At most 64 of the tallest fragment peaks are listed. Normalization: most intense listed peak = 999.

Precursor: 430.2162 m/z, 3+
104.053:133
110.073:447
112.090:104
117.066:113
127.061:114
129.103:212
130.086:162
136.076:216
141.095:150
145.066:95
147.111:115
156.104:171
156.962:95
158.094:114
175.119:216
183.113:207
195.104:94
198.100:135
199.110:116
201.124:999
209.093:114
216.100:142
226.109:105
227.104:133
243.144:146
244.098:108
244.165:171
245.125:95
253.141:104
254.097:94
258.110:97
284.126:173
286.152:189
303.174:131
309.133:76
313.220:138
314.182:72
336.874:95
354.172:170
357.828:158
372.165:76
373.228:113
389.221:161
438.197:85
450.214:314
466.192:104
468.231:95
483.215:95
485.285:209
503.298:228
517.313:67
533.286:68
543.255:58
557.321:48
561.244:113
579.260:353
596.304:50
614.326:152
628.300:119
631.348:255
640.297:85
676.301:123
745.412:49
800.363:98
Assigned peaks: 104.053 (Imm-M), 158.094 (y1-NH3+), 175.119 (y1+), 243.144 (b2+), 245.125 (y2-NH3+), 354.172 (b3-H2O+), 450.214 (y4+), 483.215 (b4-NH3+), 561.244 (y5-H2O+), 579.260 (y5+), 596.304 (b5-NH3+), 676.301 (y6+)
Possible sequences:
1. KNEQLPEGMSR, 99%
Chemical formula: C52H89N17O19S | Error: +2.0 ppm | Protein match: DUF5926 domain-containing protein (Cgl2906, Q8NLN4) | Protein's organism: Corynebacterium glutamicum | Residues whose order the peaks leave open: K1-N2, E3-L5, G8-S10

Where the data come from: Sample: Corynebacterium glutamicum ATCC 13032. Conditions of this sample: strain: ATCC 13032; genotype: wild type; material: cells; medium: glucose minimal medium; time: late exponential phase; treatment: regular iron; dose: 36 µM iron. Digestion protease: trypsin. The instrument in this experiment was TripleTOF 6600.